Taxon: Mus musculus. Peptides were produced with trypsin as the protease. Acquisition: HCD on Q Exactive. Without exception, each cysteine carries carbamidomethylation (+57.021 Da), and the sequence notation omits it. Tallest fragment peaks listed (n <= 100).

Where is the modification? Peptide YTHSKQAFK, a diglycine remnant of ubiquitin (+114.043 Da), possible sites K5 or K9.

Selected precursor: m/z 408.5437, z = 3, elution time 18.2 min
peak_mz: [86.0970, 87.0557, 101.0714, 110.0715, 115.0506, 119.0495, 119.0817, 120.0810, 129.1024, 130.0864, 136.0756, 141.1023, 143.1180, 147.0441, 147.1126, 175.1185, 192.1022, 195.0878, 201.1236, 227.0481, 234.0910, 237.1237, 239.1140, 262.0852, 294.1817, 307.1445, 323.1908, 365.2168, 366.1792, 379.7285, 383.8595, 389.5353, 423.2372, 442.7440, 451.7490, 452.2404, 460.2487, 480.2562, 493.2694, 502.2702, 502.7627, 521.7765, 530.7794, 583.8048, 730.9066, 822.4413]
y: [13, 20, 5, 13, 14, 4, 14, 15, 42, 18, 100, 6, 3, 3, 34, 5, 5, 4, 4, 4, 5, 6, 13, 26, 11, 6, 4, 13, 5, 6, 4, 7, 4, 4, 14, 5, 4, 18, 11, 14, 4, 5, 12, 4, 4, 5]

Assigned site K5: YTHSK(gg)QAFK. The signal assigned to y1 at 147.1126, y2 at 294.1817 and y3 at 365.2168 is compatible with K5 and not with K9.

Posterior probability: 99%
What each peak is:
101.0714 Q immonium
110.0715 H immonium
120.0810 F immonium
129.1024 y1-H2O
130.0864 y1-NH3
136.0756 Y immonium
147.1126 y1
237.1237 a2
239.1140 int. TH
294.1817 y2
365.2168 y3
366.1792 b5^2
480.2562 y7^2
493.2694 y4
521.7765 y8-H2O^2
530.7794 y8^2
822.4413 y6